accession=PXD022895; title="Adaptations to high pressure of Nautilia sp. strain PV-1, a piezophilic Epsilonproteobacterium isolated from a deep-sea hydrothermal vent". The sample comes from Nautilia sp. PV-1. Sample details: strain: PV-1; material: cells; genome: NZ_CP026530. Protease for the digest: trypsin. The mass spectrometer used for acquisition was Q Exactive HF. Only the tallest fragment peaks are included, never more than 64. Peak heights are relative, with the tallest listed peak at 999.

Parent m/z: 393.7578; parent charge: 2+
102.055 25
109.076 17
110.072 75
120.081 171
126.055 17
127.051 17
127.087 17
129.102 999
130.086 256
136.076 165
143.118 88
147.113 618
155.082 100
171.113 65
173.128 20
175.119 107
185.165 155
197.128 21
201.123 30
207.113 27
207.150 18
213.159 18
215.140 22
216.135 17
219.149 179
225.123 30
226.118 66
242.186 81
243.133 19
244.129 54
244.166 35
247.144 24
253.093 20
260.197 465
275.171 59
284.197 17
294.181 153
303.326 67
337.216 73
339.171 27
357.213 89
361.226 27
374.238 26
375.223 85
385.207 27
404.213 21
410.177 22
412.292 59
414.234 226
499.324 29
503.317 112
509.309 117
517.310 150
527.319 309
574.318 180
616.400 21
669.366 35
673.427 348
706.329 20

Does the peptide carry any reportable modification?
No modification to report.

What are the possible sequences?
#1 IGIKDIK | near certain, 99%

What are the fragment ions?
129.102,y1-H2O
147.113,y1
260.197,y2
673.427,y6
527.319,b5
130.086,y1-NH3
414.234,GIKD internal
509.309,b5-H2O
503.317,y4
357.213,y3-H2O
143.118,a2
375.223,y3
242.186,y2-H2O
337.216,y6^2
171.113,b2
412.292,b4
244.129,KD internal
499.324,a5
616.400,y5
284.197,b3
216.135,KD-CO internal